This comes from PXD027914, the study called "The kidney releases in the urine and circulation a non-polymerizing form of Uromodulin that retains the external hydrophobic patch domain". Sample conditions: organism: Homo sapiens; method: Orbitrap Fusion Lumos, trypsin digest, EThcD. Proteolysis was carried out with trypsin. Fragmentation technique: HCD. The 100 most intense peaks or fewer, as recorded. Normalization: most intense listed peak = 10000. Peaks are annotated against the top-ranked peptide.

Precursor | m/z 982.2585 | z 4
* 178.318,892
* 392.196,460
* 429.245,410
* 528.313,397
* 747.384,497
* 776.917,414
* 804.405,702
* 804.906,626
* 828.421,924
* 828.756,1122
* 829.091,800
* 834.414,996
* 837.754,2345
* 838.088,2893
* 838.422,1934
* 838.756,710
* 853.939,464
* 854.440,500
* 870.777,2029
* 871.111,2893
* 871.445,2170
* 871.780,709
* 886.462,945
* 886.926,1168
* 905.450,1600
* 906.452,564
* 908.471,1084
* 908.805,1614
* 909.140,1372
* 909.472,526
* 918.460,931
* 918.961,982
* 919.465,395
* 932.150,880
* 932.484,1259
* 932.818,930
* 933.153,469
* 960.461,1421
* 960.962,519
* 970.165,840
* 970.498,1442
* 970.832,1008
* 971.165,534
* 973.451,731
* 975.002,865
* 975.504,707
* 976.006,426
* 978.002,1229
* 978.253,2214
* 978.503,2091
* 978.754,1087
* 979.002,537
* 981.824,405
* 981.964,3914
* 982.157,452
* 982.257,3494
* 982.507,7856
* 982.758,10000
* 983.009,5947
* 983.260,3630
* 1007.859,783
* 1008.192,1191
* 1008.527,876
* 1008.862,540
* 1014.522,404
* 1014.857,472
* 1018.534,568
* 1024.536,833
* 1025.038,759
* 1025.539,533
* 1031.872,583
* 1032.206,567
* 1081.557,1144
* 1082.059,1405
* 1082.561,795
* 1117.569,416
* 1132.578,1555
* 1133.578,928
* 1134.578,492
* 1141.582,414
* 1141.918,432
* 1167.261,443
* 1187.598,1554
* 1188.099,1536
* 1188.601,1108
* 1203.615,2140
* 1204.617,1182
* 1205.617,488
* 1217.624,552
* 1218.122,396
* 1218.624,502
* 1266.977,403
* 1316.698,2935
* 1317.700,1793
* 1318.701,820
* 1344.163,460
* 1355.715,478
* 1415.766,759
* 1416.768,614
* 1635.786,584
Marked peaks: 392.20 = y3, 747.38 = y7, 834.41 = y8, 905.45 = y9, 1018.53 = y10, 1132.58 = y11, 1203.62 = y12, 1316.70 = y13, 1415.77 = y14, 776.92 = y15 2+, 1217.62 = y23 2+, 429.25 = b5, 528.31 = b6, 886.46 = b10, 1355.72 = b14, 804.41 = b16 2+, 853.94 = b17 2+, 918.46 = b18 2+, 975.00 = b19 2+, 1024.54 = b20 2+, 1081.56 = b21 2+, 1187.60 = b23 2+, 837.75 = b24 3+, 870.78 = b25 3+, 908.47 = b26 3+, 932.15 = b27 3+, 970.17 = b28 3+, 1007.86 = b29 3+, 1117.57 = b33 3+, 978.00 = parent-NH3 4+, 982.26 = parent 4+, 804.91 = b16 2+ iso1, 838.09 = b24 3+ iso1, 838.42 = b24 3+ iso2, 838.76 = b24 3+ iso3, 854.44 = b17 2+ iso1, 871.11 = b25 3+ iso1, 871.45 = b25 3+ iso2, 871.78 = b25 3+ iso3, 906.45 = y9 iso1, 908.81 = b26 3+ iso1, 909.14 = b26 3+ iso2, 909.47 = b26 3+ iso3, 918.96 = b18 2+ iso1, 919.47 = b18 2+ iso2, 932.48 = b27 3+ iso1, 932.82 = b27 3+ iso2, 933.15 = b27 3+ iso3, 970.50 = b28 3+ iso1, 970.83 = b28 3+ iso2, 971.17 = b28 3+ iso3, 975.50 = b19 2+ iso1, 976.01 = b19 2+ iso2, 978.25 = parent-NH3 4+ iso1, 978.50 = parent-NH3 4+ iso2, 978.75 = parent-NH3 4+ iso3, 982.51 = parent 4+ iso1, 982.76 = parent 4+ iso2, 983.01 = parent 4+ iso3, 1008.19 = b29 3+ iso1, 1008.53 = b29 3+ iso2, 1008.86 = b29 3+ iso3, 1025.04 = b20 2+ iso1, 1025.54 = b20 2+ iso2, 1082.06 = b21 2+ iso1, 1082.56 = b21 2+ iso2, 1133.58 = y11 iso1, 1134.58 = y11 iso2, 1188.10 = b23 2+ iso1, 1188.60 = b23 2+ iso2, 1204.62 = y12 iso1, 1205.62 = y12 iso2, 1218.12 = y23 2+ iso1, 1218.62 = y23 2+ iso2, 1317.70 = y13 iso1, 1318.70 = y13 iso2, 1416.77 = y14 iso1
Possible identities:
* KGSGVVTAADIQLDHDVEIVNPDHVIANLASNGALNMK [almost certain]
Molecular formula: C168H277N49O57S; Calculated monoisotopic mass: 3925.0004 Da; Bonds covered: 22 of 37